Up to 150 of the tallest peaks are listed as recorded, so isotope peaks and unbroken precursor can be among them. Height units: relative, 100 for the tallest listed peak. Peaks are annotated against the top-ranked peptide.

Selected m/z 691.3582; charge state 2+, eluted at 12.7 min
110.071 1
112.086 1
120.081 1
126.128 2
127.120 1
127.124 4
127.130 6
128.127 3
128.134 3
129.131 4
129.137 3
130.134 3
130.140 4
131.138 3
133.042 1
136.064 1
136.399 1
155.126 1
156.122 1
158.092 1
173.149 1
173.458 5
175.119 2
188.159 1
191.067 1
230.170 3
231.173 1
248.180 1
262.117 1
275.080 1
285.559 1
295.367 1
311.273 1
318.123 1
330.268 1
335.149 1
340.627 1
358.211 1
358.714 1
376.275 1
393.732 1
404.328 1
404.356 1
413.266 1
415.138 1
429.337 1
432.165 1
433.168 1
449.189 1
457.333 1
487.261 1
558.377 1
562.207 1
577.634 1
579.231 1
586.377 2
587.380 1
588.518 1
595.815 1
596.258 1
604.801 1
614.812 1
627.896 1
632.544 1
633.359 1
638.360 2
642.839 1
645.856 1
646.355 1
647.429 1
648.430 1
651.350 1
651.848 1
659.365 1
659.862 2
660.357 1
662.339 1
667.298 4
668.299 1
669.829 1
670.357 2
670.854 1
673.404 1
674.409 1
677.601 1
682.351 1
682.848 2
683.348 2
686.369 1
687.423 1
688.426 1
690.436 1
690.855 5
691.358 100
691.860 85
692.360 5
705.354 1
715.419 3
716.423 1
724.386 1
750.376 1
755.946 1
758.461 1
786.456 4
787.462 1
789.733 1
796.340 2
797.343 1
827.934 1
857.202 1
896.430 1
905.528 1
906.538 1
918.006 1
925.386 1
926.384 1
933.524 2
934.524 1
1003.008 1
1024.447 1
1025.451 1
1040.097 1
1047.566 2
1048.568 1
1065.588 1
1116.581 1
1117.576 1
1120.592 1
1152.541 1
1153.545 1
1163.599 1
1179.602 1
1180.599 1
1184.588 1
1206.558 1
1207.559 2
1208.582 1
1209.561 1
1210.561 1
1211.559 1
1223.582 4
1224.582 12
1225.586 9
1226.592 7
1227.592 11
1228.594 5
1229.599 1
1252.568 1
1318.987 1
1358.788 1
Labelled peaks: 175.119: y1 +R | 335.149: y2 +C[+57.0215] | 449.189: y3 +N | 596.258: y4 +F | 667.298: y5 +A | 796.340: y6 +E | 925.386: y7 +E | 1024.447: y8 +V | 457.333: b2 +K[+229.1629]V | 586.377: b3 +E | 715.419: b4 +E | 358.211: b4²⁺ | 786.456: b5 +A | 393.732: b5²⁺ | 933.524: b6 +F | 1047.566: b7 +N | 158.092: y1-NH3 | 318.123: y2-NH3 | 432.165: y3-NH3 | 579.231: y4-NH3 | 330.268: a1 | 429.337: a2 | 558.377: a3 | 687.423: a4 | 758.461: a5 | 905.528: a6 | 682.351: precursor-H2O²⁺ | 682.848: precursor-NH3²⁺ | 691.358: precursor²⁺ | 112.086: immonium R-NH3 | 120.081: immonium F | 133.042: immonium C(cam) | 230.170: intact tag | 126.128: reporter | 127.120: reporter | 127.124: reporter | 127.130: reporter | 128.127: reporter | 128.134: reporter | 129.131: reporter | 129.137: reporter | 130.134: reporter | 130.140: reporter | 131.138: reporter | 231.173: intact tag iso1 | 358.714: b4²⁺ iso1 | 433.168: y3-NH3 iso1 | 587.380: b3 iso1 | 668.299: y5 iso1 | 683.348: precursor-NH3²⁺ iso1 | 688.426: a4 iso1 | 691.860: precursor²⁺ iso1 | 692.360: precursor²⁺ iso2 | 716.423: b4 iso1 | 787.462: b5 iso1 | 797.343: y6 iso1 | 906.538: a6 iso1 | 926.384: y7 iso1 | 934.524: b6 iso1 | 1025.451: y8 iso1 | 1048.568: b7 iso1
Plausible peptides:
  K[+229.1629]VEEAFNC[+57.0215]R (very likely)
  [+229.1629]-KVEEAFNC[+57.0215]R (long shot)
Modifications: a TMT 6/10/11-plex tag on K1 and carbamidomethylation on C8; Monoisotopic mass: 1380.7023 Da; Explained intensity: 74%; Bond coverage: 8 of 8; Neutral mass: 1380.702 Da; Stretches of unproven order: none

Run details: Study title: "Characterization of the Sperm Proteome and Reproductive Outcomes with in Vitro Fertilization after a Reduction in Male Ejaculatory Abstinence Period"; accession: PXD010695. Material from Homo sapiens was analysed. Sample details: material: sperm from semen; clinical group: normal. The peptides come from proteins digested with trypsin. Run on Orbitrap Fusion, fragmented with HCD.